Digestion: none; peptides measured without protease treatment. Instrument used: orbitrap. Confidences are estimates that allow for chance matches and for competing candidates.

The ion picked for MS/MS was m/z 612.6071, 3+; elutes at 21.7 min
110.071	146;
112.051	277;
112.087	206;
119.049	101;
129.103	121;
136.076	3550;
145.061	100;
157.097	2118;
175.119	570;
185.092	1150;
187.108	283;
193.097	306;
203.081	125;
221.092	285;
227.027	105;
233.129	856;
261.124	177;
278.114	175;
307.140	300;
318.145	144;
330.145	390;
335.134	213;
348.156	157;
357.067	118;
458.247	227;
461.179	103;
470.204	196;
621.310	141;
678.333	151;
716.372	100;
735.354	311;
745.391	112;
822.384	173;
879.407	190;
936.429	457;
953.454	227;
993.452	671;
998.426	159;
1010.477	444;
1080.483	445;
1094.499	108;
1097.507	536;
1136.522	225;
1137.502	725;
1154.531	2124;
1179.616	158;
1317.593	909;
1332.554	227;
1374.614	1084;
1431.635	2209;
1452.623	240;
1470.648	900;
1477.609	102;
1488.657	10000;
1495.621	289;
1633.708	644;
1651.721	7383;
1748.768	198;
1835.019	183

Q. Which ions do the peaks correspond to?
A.
112.087 → imm R-17
136.076 → imm Y
145.061 → internal GS
157.097 → a2
175.119 → y1
185.092 → b2
193.097 → internal YG-28
221.092 → internal YG
233.129 → internal PY-28
261.124 → internal PY
278.114 → internal YGG
318.145 → internal PYG
330.145 → b3-18
335.134 → internal YGGG
348.156 → b3
458.247 → y4-17
621.310 → y5-17
678.333 → y6-17
735.354 → y7-17
822.384 → y8-17
879.407 → y9-17
936.429 → y10-17
953.454 → y10
993.452 → y11-17
1010.477 → y11
1080.483 → y12-17
1097.507 → y12
1136.522 → y13-18
1137.502 → y13-17
1154.531 → y13
1317.593 → y14
1374.614 → y15
1431.635 → y16
1470.648 → y17-18
1488.657 → y17
1633.708 → y18-18
1651.721 → y18
1748.768 → y19

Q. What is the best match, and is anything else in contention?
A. {"SPYGGGYGSGGGSGGYGSRR": "very strong, 99%"}